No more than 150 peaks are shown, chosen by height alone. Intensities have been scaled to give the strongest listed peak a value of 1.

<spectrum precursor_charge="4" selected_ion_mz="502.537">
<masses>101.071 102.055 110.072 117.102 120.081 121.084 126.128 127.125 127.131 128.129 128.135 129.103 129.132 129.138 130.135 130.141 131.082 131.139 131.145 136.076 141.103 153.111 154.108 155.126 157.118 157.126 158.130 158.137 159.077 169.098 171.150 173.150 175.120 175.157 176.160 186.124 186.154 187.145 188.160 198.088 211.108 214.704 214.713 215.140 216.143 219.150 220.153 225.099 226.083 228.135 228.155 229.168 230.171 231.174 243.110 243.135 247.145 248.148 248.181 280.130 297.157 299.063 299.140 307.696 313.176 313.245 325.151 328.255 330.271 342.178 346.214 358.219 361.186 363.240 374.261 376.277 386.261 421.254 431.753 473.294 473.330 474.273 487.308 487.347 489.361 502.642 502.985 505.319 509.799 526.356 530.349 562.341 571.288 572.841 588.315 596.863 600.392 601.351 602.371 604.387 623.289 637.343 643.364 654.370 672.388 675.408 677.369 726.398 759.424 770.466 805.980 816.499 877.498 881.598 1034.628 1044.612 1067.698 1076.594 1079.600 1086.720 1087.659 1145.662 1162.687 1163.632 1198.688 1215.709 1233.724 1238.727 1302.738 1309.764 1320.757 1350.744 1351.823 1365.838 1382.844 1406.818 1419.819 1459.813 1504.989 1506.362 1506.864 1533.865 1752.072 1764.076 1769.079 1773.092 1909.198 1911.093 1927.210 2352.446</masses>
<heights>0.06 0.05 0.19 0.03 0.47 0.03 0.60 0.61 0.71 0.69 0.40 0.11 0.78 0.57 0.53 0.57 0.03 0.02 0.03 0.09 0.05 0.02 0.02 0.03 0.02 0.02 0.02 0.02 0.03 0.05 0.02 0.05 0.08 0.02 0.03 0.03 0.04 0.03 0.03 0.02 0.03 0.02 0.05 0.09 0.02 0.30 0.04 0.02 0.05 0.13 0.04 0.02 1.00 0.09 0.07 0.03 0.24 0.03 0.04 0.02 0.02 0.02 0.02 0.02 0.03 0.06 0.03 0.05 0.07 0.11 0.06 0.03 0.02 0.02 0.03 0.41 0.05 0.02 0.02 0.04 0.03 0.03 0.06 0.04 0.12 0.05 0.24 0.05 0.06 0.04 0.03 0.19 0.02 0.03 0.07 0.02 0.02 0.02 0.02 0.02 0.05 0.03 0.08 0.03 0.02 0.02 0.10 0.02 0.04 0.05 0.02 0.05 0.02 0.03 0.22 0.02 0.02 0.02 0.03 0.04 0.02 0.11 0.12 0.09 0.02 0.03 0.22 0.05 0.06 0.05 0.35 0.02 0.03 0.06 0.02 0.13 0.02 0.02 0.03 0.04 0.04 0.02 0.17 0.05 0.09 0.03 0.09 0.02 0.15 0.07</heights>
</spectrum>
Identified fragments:
ion	m/z
y1 +K(tmt)	376.277
y2 +E	505.319
y3 +G	562.341
y4 +D	677.369
y5 +K(tmt)	1034.628
y6 +Q	1162.687
y7 +A	1233.724
y8 +S	1320.757
y9 +V	1419.819
y10 +N	1533.865
b2 +FV	247.145
b3 +V	346.214
b4 +Q	474.273
b5 +N	588.315
y2-H2O	487.308
y6-NH3	1145.662
y6-H2O^2	572.841
y7-H2O	1215.709
y8-H2O	1302.738
b5-NH3	571.288
a2	219.150
internal-VQN	342.178
internal-QK(tmt)D	601.351
internal-AQK(tmt)D	672.388
imm(Q)	101.071
imm(E)	102.055
imm(F)	120.081
tag ion	230.171
reporter	126.128
reporter	127.125
reporter	127.131
reporter	128.129
reporter	128.135
reporter	129.132
reporter	129.138
reporter	130.135
reporter	130.141
reporter	131.139
reporter	131.145
imm(F) M+1	121.084
a2 M+1	220.153
tag ion M+1	231.174
b2 M+1	248.148
Hits:
1. FVVQNVSAQK(tmt)DGEK(tmt): 0.99
Mods: a TMT 6/10/11-plex tag on K10 and a TMT 6/10/11-plex tag on K14; Chemical formula: C83[13C]8H149N21[15N]2O27; Calculated monoisotopic mass: 2006.1202 Da; Backbone bonds with an ion: 12 of 13; Observed mass: 2006.119 Da; Order not shown by the fragments: F1-V2

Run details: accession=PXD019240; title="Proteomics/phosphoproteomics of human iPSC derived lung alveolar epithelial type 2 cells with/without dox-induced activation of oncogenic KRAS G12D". Material from Homo sapiens was analysed. The sample: strain: iPSC line with NKX2-1 GFP and SFTPC tdTomato reporters; material: iPSC-derived alveolar epithelial type 2 cells; genotype: doxycycline-inducible KRAS G12D in AAVS1; extract: whole proteome; tmt mix: doxycycline vs vehicle. Proteins were cut into peptides with trypsin. What were the spectra measured on? Q Exactive HF-X. Peaks come from MaxQuant's processed lists, in which most multiply charged fragments are given as 1+.